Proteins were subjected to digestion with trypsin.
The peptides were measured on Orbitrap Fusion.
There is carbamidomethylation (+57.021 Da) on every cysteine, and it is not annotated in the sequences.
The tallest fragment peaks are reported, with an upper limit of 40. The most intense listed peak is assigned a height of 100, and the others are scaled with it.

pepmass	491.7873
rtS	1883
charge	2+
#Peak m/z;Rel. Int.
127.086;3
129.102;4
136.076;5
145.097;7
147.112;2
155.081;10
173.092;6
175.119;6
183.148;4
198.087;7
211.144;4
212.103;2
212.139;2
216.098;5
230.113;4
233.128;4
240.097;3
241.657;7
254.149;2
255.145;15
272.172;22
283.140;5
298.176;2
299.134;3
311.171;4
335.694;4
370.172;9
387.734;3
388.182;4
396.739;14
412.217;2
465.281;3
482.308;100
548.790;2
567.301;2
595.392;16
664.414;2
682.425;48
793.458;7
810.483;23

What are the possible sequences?
ATQSLPIPR
Chance of being right: 99%

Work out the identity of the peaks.
145.097	a2
155.081	b2-H2O
173.092	b2
175.119	y1
183.148	int(LP-CO)
198.087	int(QS-H2O)
211.144	int(LP)
212.103	int(TQ-H2O)
216.098	int(QS)
230.113	int(TQ)
241.657	y4²⁺
255.145	y2-NH3
272.172	y2
283.140	b3-H2O
298.176	int(SLP)
370.172	b4-H2O
388.182	b4
396.739	y7-H2O²⁺
465.281	y4-NH3
482.308	y4
595.392	y5
664.414	y6-H2O
682.425	y6
793.458	y7-NH3
810.483	y7

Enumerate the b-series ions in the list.
b2 and b4.

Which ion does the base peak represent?
m/z 482.308 is due to y4, that is, the last 4 residues (PIPR), charge 1+.

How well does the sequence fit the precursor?
Expected m/z 491.7876; deviation -0.7 ppm.

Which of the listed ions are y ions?
y1, y2, y4, y5, y6 and y7.